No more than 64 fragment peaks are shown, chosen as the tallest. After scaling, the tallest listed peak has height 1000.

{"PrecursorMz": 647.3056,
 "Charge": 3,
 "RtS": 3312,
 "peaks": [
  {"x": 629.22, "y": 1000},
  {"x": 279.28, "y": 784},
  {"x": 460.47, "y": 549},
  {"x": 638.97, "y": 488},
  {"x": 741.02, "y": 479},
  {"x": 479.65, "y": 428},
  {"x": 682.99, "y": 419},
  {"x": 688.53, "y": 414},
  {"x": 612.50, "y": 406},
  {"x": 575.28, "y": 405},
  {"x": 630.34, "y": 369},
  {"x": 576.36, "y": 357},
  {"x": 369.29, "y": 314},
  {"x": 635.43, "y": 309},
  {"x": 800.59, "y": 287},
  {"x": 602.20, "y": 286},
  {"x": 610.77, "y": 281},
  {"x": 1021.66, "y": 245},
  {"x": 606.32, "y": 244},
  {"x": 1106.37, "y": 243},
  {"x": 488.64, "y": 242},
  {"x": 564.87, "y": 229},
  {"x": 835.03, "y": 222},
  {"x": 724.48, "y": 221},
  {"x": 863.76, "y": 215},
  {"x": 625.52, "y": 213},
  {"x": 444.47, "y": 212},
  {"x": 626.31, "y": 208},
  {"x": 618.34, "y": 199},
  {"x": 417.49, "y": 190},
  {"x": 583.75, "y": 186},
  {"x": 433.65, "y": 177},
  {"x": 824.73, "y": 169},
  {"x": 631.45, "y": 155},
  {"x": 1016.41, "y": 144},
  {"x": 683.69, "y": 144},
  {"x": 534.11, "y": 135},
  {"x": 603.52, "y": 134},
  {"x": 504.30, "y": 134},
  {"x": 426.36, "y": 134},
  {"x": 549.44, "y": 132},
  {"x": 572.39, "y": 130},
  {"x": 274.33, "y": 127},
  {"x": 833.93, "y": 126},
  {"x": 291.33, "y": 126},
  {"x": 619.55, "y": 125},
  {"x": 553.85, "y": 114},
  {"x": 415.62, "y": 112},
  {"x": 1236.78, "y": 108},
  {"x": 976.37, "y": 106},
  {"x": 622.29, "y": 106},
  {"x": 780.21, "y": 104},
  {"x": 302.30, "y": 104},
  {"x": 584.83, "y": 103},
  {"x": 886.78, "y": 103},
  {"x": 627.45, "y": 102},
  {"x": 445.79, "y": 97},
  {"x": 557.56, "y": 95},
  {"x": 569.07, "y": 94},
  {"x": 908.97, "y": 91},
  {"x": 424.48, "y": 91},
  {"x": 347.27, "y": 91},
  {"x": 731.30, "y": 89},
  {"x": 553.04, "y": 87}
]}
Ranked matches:
1) NTKPENYQ[Deamidated]EFLDGEVR, probability 35%
2) N[Deamidated]TKPENYQEFLDGEVR, probability 35%
3) NTKPEN[Deamidated]YQEFLDGEVR, probability 20%
Localization is not certain.
Protein match: Pyruvate:ferredoxin oxidoreductase (SAMN02745229_01393, A0A1M5XY24)
Protein's organism: Butyrivibrio fibrisolvens
Neutral mass: 1938.895 Da
Explained peaks for the first candidate:
mz,ion
274.33,y2
460.47,y4
488.64,b8 2+
575.28,y5
629.22,y10 2+
683.69,b11 2+
688.53,y6
741.02,b12 2+
833.93,b14 2+
976.37,b8

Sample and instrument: Protease for the digest: trypsin. Fragmentation method: CID. Expect fragment mass errors of up to 0.5 m/z.